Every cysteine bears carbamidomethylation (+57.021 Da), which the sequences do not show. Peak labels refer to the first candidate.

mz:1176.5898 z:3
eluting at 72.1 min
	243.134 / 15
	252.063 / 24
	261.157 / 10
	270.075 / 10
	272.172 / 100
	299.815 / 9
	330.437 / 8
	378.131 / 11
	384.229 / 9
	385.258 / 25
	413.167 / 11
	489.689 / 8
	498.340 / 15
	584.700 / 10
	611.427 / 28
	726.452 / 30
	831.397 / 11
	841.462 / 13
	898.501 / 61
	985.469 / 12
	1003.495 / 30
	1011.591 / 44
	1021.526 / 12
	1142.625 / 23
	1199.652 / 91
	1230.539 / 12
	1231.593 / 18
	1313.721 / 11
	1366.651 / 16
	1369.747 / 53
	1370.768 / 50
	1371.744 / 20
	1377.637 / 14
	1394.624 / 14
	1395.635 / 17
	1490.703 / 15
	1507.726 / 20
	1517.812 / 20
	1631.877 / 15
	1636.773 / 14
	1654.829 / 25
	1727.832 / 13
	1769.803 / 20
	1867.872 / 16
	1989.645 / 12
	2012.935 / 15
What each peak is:
y2: 272.172
y3: 385.258
y4: 498.340
y5: 611.427
y6: 726.452
y7: 841.462
y8: 898.501
y9: 1011.591
y10: 1142.625
y11: 1199.652
y13: 1369.747
b2: 243.134
b8: 1003.495
b10: 1231.593
b11: 1394.624
b12: 1507.726
b14: 1769.803
b8-H2O: 985.469
b11-NH3: 1377.637
b12-NH3: 1490.703
b13-H2O: 1636.773
a11: 1366.651
int FDD: 378.131
b11+i: 1395.635
Match: ELFDDLNRPMYLFDQNFGLGMLGDDLLIPR
Match confidence: firm
Modifications: none; Monoisotopic mass: 3526.7265 Da; Matched intensity: 68%; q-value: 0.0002; Source protein: Heat shock protein 20.7 (A4U847); Residues: 6-35

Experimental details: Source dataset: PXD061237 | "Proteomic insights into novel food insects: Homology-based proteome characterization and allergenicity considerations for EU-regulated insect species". Sample details: material: dried whole insect powder. Digested with trypsin. The peptides were measured on Q Exactive HF.